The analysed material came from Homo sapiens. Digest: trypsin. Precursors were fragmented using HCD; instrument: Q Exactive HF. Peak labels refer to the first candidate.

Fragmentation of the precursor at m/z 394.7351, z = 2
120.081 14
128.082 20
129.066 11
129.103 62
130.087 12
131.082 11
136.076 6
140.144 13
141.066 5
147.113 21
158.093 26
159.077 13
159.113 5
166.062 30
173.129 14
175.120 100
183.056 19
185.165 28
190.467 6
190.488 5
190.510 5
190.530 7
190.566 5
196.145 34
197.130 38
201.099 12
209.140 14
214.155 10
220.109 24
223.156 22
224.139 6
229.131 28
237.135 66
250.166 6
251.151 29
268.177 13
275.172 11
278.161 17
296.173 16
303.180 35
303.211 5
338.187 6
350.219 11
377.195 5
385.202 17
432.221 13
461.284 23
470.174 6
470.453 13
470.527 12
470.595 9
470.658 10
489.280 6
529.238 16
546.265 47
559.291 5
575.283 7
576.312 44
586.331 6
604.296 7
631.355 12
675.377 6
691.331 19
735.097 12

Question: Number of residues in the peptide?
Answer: 7 residues.

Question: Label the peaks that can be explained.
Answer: 175.120 (y1), 303.211 (y2), 461.284 (y4), 576.312 (y5), 675.377 (y6), 338.187 (y6++), 385.202 (b4), 158.093 (y1-NH3), 559.291 (y5-NH3), 185.165 (a2)

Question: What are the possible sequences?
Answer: IVN(+0.98)GTKR, 99%

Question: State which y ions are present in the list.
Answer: y1, y2, y4, y5 and y6.

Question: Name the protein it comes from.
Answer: Telomere-associated protein RIF1 (RIF1, Q5UIP0), residues 1280 to 1286.

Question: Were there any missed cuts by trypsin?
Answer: Total missed: 1 (after K6).

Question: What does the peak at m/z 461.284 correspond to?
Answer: The signal at m/z 461.284 is annotated y4: the last 4 residues (GTKR), charge 1+.